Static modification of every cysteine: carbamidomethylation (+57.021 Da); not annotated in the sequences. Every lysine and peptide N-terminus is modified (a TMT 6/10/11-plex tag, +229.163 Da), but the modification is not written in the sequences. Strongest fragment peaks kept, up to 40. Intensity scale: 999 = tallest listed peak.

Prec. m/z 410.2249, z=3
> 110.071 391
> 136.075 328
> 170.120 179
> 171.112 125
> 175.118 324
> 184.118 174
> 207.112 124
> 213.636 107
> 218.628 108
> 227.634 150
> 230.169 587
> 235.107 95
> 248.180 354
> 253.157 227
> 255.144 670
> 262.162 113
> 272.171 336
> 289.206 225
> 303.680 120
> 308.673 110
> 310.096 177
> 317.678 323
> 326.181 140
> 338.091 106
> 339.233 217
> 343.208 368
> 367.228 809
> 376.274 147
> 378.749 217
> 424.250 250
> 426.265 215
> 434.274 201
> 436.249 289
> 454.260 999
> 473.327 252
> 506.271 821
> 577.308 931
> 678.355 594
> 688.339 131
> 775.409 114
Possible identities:
  HSPTAYAPR - 99%
Elemental formula: C52[13C]4H86N15[15N]O15
Theoretical neutral mass: 1227.6563 Da
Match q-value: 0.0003
From protein: C2H2-type domain-containing protein (CTHT_0025430, G0S5Z1)
Position in protein: 476-484
Peak identities: 110.071 -> imm H, 136.075 -> imm Y, 175.118 -> y1, 184.118 -> b1^2+, 207.112 -> internal AY-CO, 218.628 -> b2-H2O^2+, 227.634 -> b2^2+, 230.169 -> tag ion, 235.107 -> internal AY, 255.144 -> y2-NH3, 272.171 -> y2, 317.678 -> b4-H2O^2+, 326.181 -> y3-NH3, 339.233 -> a1, 343.208 -> y3, 367.228 -> b1, 426.265 -> a2, 436.249 -> b2-H2O, 454.260 -> b2, 506.271 -> y4, 577.308 -> y5, 678.355 -> y6, 775.409 -> y7

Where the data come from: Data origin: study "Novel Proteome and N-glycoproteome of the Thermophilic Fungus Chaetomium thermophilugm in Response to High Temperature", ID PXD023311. Sampled organism(s): Thermochaetoides thermophila. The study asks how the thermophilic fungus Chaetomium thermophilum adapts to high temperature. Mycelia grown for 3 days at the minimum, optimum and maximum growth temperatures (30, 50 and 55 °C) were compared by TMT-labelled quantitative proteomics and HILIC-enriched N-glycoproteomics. Conditions of this sample: strain: CGMCC 3.17990; material: mycelium; medium: CCM medium; time: 3 days growth; temperature: 30, 50 and 55 °C mixed in one TMT set; fraction: 12. Digestion of the proteins employed trypsin. Recorded with HCD fragmentation (instrument: Q Exactive Plus).